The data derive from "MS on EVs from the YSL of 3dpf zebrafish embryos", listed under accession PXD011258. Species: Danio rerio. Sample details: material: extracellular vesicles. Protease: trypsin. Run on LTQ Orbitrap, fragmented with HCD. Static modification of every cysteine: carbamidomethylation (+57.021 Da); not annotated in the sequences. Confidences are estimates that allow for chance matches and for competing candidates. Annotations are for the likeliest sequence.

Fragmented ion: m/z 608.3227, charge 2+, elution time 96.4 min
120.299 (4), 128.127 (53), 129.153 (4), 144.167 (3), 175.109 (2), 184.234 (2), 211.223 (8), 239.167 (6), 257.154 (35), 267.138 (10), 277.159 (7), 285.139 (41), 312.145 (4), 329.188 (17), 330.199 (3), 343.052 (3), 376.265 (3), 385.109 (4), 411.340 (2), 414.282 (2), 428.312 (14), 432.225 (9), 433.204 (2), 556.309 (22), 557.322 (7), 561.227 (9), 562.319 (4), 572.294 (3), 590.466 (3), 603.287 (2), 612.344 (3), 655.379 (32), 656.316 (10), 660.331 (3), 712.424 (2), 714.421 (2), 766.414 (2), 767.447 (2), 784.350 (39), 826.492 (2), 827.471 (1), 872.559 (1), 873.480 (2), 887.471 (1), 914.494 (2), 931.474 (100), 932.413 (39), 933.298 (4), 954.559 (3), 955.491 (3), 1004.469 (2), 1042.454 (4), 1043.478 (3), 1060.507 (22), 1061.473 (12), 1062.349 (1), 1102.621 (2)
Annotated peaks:
mz,ion
175.109,y1
329.188,y3
556.309,y5
655.379,y6
931.474,y8
1060.507,y9
285.139,b2
432.225,b3
561.227,b4
660.331,b5
887.471,b7
766.414,y7-H2O
914.494,y8-NH3
1043.478,y9-NH3
267.138,b2-H2O
257.154,a2
557.322,y5 iso1
Likeliest peptide: [Acetyl]-LEFEVQVGPR 0.80